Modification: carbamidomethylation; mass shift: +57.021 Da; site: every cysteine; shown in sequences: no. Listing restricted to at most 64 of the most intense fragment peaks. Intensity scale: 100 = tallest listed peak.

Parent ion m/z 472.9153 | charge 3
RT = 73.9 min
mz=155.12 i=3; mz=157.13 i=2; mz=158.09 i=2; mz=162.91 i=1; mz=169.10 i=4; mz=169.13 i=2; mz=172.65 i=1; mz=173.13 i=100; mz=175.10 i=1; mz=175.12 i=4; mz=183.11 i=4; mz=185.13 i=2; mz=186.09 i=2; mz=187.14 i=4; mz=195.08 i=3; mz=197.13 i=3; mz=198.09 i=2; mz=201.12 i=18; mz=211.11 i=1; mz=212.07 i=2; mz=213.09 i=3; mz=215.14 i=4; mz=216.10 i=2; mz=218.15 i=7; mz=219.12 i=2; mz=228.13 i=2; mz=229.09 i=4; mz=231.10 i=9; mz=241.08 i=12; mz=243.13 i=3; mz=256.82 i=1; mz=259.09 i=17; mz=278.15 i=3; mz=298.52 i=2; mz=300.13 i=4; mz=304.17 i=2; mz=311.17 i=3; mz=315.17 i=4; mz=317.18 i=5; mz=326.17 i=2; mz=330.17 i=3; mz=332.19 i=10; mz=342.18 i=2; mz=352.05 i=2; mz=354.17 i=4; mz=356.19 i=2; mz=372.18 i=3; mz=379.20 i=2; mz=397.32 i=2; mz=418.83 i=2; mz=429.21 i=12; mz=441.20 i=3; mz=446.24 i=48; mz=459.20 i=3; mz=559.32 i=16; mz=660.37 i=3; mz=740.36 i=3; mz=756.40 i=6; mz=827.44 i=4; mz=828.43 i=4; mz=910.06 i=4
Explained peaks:
| m/z | ion |
|---|---|
| 218.15 | y2 +AK |
| 332.19 | y3 +N |
| 446.24 | y4 +N |
| 559.32 | y5 +L |
| 660.37 | y6 +T |
| 201.12 | b2 +SI |
| 330.17 | b3 +E |
| 459.20 | b4 +E |
| 315.17 | y3-NH3 |
| 429.21 | y4-NH3 |
| 756.40 | y7-H2O |
| 827.44 | y8-H2O |
| 828.43 | y8-NH3 |
| 183.11 | b2-H2O |
| 441.20 | b4-H2O |
| 173.13 | a2 |
| 157.13 | internal LA-CO |
| 158.09 | internal AN-CO |
| 185.13 | internal LA |
| 186.09 | internal AN |
| 187.14 | internal TL-CO |
| 197.13 | internal TL-H2O |
| 198.09 | internal NT-H2O |
| 215.14 | internal TL |
| 216.10 | internal NT |
| 228.13 | internal LN |
| 229.09 | internal NN |
| 231.10 | internal EE-CO |
| 241.08 | internal EE-H2O |
| 243.13 | internal IE |
| 259.09 | internal EE |
| 300.13 | internal NNA |
| 342.18 | internal LNN |
| 354.17 | internal IEE-H2O |
| 372.18 | internal IEE |
Leading candidate: SIEELANTLNNAK
Conf.: 0.99
Mods: none | Chemical formula: C59H101N17O23 | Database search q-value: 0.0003 | Observed mass: 1415.724 Da | Order not fixed by the main ion series: S1-I2, L5-N7, A12-K13

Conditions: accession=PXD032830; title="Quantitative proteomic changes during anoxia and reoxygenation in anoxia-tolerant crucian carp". The study asks how the proteome of the anoxia-tolerant crucian carp responds to anoxia and reoxygenation. Brain, heart and liver from fish kept in normoxia, five days of anoxia, or five days of anoxia plus one day of reoxygenation (six fish per group) were analysed by label-free proteomics. Sample conditions: organism: Carassius carassius. Digested with trypsin. Run on Q Exactive.